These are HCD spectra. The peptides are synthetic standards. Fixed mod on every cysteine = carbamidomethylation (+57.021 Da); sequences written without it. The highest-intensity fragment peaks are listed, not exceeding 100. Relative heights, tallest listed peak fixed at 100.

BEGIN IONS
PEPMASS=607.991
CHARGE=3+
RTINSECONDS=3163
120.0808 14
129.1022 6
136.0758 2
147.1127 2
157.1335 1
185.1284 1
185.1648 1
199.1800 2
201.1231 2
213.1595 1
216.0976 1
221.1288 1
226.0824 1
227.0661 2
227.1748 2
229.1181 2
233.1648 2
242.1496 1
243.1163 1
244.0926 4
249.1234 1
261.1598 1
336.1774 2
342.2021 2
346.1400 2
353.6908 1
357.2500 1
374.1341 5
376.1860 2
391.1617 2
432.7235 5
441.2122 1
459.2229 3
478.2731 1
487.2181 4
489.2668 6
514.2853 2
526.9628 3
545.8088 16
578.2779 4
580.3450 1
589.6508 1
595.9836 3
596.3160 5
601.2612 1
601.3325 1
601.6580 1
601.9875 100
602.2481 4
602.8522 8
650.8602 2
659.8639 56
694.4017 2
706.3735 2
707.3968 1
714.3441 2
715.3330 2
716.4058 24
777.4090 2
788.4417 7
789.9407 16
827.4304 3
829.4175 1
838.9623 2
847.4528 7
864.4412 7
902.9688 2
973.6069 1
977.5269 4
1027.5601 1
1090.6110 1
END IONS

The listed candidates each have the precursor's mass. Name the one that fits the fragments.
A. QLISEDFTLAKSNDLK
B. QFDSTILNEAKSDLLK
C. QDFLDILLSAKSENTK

Candidate C.

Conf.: 0.99
What each peak is:
  601.9875 prec-H2O 3+
  659.8639 y12 2+
  716.4058 y13 2+
  545.8088 y10 2+
  789.9407 y14 2+
  120.0808 imm F
  864.4412 y8
  847.4528 y15 2+
  489.2668 y9 2+
  129.1022 y1-H2O
  374.1341 b3-NH3
  432.7235 y8 2+
  602.2481 b5-NH3
  244.0926 b2
  487.2181 b4-NH3
  977.5269 y9
  578.2779 y5
  459.2229 int(KSEN)
  827.4304 b7-H2O
  526.9628 y14 3+
  342.2021 int(LDI)
  706.3735 y6
  147.1127 y1
  233.1648 int(FL-CO)
  199.1800 int(IL-CO)
  714.3441 b6-H2O
  227.0661 b2-NH3
  227.1748 int(IL)
  376.1860 int(DFL)
  650.8602 y12-H2O 2+
  391.1617 b3
  777.4090 y7
  201.1231 int(LS)
  229.1181 int(LD)
  715.3330 b6-NH3
  216.0976 a2
  226.0824 b2-H2O
  707.3968 y13-H2O 2+
  1090.6110 y10
  601.2612 b5-H2O
  829.4175 b15-H2O 2+
  261.1598 int(FL)
  353.6908 y6 2+